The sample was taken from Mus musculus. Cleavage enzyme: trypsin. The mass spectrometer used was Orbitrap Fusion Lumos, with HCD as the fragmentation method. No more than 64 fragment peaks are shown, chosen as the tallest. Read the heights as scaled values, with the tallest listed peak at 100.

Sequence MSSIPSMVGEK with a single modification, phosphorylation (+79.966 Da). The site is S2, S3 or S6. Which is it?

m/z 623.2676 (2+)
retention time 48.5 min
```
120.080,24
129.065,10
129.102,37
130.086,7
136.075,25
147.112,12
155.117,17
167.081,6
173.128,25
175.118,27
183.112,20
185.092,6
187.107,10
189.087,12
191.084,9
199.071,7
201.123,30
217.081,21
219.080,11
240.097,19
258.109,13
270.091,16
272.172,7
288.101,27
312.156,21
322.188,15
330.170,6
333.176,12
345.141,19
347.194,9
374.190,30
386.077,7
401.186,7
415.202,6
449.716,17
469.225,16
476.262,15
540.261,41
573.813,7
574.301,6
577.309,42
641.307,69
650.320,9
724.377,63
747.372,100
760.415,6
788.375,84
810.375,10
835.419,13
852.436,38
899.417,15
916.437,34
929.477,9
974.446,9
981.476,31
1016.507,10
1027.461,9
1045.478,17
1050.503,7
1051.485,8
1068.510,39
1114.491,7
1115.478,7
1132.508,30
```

Localized to S3: MSS(ph)IPSMVGEK. b2 at 219.080 and y9 at 1027.461 can be explained by S3 but not by S2. y7²⁺ at 374.190, y6 at 650.320 and y7 at 747.372 can be matched with the modification on S3, but not with it on S6.

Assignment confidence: 98%
Marked peaks: y1-H2O at 129.102, y1-NH3 at 130.086, y1 at 147.112, a2 at 191.084, b2 at 219.080, b3-H3PO4 at 288.101, y3 at 333.176, y7²⁺ at 374.190, b3 at 386.077, b4-H3PO4 at 401.186, int PSMV at 415.202, y6 at 650.320, y7 at 747.372, y9-H3PO4 at 929.477, y10-H3PO4 at 1016.507, y9 at 1027.461, y10 at 1114.491